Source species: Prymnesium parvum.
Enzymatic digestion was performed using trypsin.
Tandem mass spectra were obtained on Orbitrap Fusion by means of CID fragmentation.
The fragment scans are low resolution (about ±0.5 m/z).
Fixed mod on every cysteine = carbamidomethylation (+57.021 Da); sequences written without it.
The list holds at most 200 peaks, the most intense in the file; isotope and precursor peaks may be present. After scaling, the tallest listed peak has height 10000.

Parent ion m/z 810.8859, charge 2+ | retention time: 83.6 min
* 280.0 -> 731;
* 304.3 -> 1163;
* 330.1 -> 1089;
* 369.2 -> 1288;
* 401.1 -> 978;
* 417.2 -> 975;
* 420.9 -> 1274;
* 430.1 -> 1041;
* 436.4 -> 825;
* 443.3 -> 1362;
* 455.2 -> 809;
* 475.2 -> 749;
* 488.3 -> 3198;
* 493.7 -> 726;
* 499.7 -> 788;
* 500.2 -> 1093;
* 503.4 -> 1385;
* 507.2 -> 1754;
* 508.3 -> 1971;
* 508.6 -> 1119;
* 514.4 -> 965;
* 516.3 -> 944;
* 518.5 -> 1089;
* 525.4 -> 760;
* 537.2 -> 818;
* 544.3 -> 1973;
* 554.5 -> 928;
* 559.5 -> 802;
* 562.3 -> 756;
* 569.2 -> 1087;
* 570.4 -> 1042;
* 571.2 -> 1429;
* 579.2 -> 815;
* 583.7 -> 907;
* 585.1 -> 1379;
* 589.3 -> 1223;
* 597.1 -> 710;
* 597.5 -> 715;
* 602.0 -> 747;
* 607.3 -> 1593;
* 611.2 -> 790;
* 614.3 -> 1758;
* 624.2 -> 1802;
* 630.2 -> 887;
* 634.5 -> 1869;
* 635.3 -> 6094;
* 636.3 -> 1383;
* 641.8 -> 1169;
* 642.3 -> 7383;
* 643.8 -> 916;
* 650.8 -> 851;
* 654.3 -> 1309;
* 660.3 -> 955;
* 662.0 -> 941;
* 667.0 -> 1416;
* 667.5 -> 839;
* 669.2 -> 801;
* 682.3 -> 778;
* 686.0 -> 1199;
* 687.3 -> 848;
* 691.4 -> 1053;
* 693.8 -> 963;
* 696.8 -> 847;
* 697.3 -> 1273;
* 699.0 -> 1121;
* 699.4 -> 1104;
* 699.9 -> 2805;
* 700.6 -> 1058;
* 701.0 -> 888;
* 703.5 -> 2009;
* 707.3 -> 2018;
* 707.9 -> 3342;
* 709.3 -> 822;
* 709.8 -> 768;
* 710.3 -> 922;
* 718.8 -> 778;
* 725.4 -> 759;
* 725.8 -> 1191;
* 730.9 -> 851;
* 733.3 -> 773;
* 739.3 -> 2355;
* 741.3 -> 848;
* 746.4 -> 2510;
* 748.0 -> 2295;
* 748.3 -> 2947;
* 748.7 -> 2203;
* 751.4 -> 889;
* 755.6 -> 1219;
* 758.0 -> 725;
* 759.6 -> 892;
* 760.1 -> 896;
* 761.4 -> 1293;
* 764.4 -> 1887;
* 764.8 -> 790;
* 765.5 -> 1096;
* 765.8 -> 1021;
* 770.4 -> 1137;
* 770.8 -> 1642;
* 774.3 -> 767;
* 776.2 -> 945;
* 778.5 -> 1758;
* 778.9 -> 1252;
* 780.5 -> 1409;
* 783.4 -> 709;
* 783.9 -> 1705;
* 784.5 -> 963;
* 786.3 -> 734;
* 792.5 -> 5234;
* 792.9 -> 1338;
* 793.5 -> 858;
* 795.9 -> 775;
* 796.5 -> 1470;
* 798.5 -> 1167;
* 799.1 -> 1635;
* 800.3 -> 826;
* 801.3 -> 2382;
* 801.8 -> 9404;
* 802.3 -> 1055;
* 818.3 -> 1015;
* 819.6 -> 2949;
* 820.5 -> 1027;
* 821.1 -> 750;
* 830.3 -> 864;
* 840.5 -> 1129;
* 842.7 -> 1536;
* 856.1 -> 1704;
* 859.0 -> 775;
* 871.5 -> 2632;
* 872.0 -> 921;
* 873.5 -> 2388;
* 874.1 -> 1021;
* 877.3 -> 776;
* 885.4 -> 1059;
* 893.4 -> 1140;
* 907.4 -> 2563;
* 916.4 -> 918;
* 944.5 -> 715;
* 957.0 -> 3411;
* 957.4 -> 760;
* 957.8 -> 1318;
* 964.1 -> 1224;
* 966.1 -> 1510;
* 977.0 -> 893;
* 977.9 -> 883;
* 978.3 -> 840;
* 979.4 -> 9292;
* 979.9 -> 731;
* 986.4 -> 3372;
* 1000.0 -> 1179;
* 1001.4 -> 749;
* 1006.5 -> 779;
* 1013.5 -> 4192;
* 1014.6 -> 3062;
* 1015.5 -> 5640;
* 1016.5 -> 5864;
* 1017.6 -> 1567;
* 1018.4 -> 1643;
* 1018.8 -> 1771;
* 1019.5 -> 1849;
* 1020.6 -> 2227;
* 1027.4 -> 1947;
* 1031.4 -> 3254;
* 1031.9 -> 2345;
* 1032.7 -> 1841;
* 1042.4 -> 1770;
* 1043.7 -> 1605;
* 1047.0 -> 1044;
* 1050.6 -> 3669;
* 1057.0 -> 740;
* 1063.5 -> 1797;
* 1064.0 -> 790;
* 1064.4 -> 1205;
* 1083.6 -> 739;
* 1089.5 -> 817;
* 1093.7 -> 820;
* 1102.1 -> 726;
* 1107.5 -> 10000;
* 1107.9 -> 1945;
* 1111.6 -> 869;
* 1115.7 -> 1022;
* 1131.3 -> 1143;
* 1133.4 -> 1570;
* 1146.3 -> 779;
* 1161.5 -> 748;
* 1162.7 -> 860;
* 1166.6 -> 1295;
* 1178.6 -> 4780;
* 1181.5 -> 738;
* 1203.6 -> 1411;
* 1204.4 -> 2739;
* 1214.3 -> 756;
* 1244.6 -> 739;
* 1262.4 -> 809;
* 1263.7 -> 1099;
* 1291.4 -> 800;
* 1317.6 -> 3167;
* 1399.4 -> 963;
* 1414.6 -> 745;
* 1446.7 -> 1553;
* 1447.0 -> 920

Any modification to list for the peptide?
Yes. To report: oxidation on M11.

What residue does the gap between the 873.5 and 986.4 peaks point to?
A difference of 112.9 is observed; it matches leucine or isoleucine (L/I), residue mass 113.1.

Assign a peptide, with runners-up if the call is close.
IAEEAGACAIM[+15.9949]ALER (confident)

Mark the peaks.
y10 = 1107.5, precursor-H2O++ = 801.8, y8 = 979.4, b7 = 642.3, y5 = 635.3, y11 = 1178.6, y9 = 1050.6, b10 = 986.4, y4 = 488.3, b13 = 1317.6, y6 = 748.3, b9 = 873.5, b11 = 1133.4, b14 = 1446.7, b6 = 571.2, y5 iso1 = 636.3, b4 = 443.3, y3 = 417.2, y13++ = 718.8, a8 = 774.3, y11-NH3 = 1161.5

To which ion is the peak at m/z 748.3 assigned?
m/z 748.3 is labelled y6, which refers to the last 6 residues (IMALER), charge 1+.

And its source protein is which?
pyridoxal 5'-phosphate synthase (glutamine hydrolyzing) (AB1Y20_006177, A0AB34J3T8), residues 51 to 65.

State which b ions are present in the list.
b4, b6, b7, b9, b10, b11, b13 and b14.

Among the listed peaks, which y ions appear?
y3, y4, y5, y6, y8, y9, y10, y11 and y13.